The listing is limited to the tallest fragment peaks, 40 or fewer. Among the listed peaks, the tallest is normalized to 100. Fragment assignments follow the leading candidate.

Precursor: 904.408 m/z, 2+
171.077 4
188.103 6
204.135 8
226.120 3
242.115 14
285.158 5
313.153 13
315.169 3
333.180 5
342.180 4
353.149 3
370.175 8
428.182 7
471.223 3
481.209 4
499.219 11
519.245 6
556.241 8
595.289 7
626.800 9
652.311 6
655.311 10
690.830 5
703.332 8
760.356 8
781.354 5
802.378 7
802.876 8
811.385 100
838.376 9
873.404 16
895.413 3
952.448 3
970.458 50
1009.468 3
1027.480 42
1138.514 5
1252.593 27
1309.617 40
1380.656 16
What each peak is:
ion	m/z
y18++	811.39
y10	970.46
y11	1027.48
y14	1309.62
y13	1252.59
y15	1380.66
y9	873.40
internal P(ox)GA	242.12
internal P(ox)GAA	313.15
b6	499.22
y14++	655.31
y13++	626.80
b10	838.38
y7	703.33
b7	556.24
internal P(ox)GAAG	370.18
y2	204.14
y18-NH3++	802.88
y8	760.36
b5	428.18
y18-H2O++	802.38
y5	519.25
y15++	690.83
y12-NH3	1138.51
b9	781.35
y3	333.18
internal P(ox)G	171.08
b6-H2O	481.21
internal PQ	226.12
y10-H2O	952.45
a6	471.22
precursor-H2O++	895.41
y3-H2O	315.17
y11-H2O	1009.47
Top hit: GEP(ox)GAAGPQGPP(ox)GPSGEEGK
Est. probability: 0.70
Not ruled out: anything else [0.30]
Precursor neutral mass: 1806.801 Da

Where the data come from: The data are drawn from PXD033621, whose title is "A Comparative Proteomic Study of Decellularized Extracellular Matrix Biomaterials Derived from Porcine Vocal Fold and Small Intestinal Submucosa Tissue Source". Sample: Sus scrofa. The sample: material: small intestinal submucosa; treatment: decellularized (commercial). Digested with trypsin. Data were collected on Orbitrap Fusion.